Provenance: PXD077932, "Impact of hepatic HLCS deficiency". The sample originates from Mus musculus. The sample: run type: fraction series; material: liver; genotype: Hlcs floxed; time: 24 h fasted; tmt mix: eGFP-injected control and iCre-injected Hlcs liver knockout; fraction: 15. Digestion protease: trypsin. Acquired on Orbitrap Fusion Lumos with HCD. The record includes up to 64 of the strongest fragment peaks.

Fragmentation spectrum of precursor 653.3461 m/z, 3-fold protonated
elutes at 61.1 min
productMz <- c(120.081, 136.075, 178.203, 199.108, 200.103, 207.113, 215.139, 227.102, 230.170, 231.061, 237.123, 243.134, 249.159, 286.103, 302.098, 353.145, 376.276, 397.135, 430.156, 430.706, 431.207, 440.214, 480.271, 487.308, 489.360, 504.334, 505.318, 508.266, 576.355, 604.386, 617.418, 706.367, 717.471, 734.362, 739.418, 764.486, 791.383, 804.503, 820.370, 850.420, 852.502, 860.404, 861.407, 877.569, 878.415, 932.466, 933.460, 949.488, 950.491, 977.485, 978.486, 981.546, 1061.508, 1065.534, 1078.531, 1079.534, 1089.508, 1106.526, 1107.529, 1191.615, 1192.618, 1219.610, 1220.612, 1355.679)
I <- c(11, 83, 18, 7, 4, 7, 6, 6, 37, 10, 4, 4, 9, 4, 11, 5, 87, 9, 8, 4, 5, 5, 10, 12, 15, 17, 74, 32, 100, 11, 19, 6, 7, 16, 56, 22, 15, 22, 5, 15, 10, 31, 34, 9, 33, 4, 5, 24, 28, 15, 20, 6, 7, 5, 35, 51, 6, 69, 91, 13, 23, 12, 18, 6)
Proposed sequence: RFGFPEGSVELYAEK[TMT6plex]
Posterior probability: 99%
Modifications: a TMT 6/10/11-plex tag on K15 | Chemical formula: C88[13C]4H137N20[15N]O26 | Backbone bonds with an ion: 10 of 14 | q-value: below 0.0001 | Order taken from the database: R1-F4, P5-E6
Fragment annotation:
m/z 376.276: y1
m/z 505.318: y2
m/z 576.355: y3
m/z 739.418: y4
m/z 852.502: y5
m/z 981.546: y6
m/z 508.266: b4
m/z 734.362: b6
m/z 791.383: b7
m/z 878.415: b8
m/z 977.485: b9
m/z 1106.526: b10
m/z 1219.610: b11
m/z 487.308: y2-H2O
m/z 860.404: b8-H2O
m/z 430.706: b8-H2O 2+
m/z 1089.508: b10-NH3
m/z 480.271: a4
m/z 706.367: a6
m/z 850.420: a8
m/z 949.488: a9
m/z 1078.531: a10
m/z 1191.615: a11
m/z 199.108: internal PE-CO
m/z 215.139: internal EL-CO
m/z 227.102: internal PE
m/z 243.134: internal EL
m/z 120.081: immonium F
m/z 136.075: immonium Y
m/z 230.170: tag ion
m/z 431.207: b8-H2O 2+ isotope
m/z 861.407: b8-H2O isotope
m/z 950.491: a9 isotope
m/z 1107.529: b10 isotope